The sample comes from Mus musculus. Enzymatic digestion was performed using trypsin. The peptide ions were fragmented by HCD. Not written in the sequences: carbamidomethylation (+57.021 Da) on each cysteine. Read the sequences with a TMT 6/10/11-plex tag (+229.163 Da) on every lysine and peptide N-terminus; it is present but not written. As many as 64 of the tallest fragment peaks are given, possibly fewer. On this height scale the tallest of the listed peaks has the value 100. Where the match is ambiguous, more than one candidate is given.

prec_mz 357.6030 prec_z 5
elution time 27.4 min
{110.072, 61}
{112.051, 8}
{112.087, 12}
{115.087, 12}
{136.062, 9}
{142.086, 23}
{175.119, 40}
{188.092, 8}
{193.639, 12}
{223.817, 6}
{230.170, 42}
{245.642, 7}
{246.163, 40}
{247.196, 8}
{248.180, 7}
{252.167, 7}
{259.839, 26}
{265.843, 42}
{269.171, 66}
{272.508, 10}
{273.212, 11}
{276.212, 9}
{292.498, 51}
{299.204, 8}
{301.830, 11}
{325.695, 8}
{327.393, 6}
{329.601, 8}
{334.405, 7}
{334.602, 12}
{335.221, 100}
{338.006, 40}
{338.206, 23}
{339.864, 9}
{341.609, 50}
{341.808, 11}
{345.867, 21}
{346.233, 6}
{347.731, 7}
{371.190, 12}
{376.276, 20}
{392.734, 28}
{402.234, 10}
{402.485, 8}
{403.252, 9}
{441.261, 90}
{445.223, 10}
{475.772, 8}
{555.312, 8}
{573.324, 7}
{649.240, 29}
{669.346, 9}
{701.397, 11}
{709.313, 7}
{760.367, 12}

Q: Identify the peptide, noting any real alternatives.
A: RPPRS(+79.97)PDHKR
Certainty: 0.95

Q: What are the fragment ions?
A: 335.221 [y3++] | 441.261 [y5++] | 110.072 [imm H] | 230.170 [whole tag] | 246.163 [b4+++] | 175.119 [y1] | 338.006 [parent-H3PO4^5] | 392.734 [y4++] | 338.206 [parent-H3PO4^5 13C] | 112.087 [imm R-NH3] | 193.639 [b1++] | 301.830 [b5+++] | 403.252 [b5-H3PO4++] | 475.772 [y6-H3PO4++] | 223.817 [y3+++]